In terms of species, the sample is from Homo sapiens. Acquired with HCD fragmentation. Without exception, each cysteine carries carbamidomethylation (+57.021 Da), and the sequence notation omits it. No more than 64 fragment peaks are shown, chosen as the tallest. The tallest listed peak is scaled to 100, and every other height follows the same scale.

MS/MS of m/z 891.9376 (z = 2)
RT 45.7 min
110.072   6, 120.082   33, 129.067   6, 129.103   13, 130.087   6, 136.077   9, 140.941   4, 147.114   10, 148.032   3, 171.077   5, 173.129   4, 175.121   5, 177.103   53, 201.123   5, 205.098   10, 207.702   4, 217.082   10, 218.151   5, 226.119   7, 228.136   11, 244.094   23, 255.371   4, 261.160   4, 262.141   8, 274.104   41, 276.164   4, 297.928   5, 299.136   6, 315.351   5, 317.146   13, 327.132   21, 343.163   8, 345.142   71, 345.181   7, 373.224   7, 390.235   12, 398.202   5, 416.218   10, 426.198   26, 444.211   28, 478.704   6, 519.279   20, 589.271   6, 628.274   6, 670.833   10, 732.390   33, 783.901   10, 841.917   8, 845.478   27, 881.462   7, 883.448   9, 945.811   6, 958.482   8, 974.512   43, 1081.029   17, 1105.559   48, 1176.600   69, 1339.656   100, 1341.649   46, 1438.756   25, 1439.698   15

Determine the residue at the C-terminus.
The residue is lysine (K).

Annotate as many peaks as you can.
y1+ 147.114, y2+ 262.141, y3+ 390.235, y4+ 519.279, y6+ 732.390, y7+ 845.478, y8+ 974.512, y9+ 1105.559, y10+ 1176.600, y11+ 1339.656, y14++ 783.901, b2+ 217.082, b3+ 274.104, b4+ 345.142, b5+ 444.211, y1-H2O+ 129.103, y1-NH3+ 130.087, b4-H2O+ 327.132, b5-H2O+ 426.198, a4+ 317.146, a5+ 416.218, internal GA 129.067, internal IN 228.136, internal DGA 244.094, internal NVE 343.163, imm(Y) 136.077

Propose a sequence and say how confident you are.
TDGAVYAMEINVEKDK
Assignment confidence: 99%

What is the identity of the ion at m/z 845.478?
The peak at m/z 845.478 belongs to y7+, i.e. the last 7 residues (INVEKDK), charge 1+.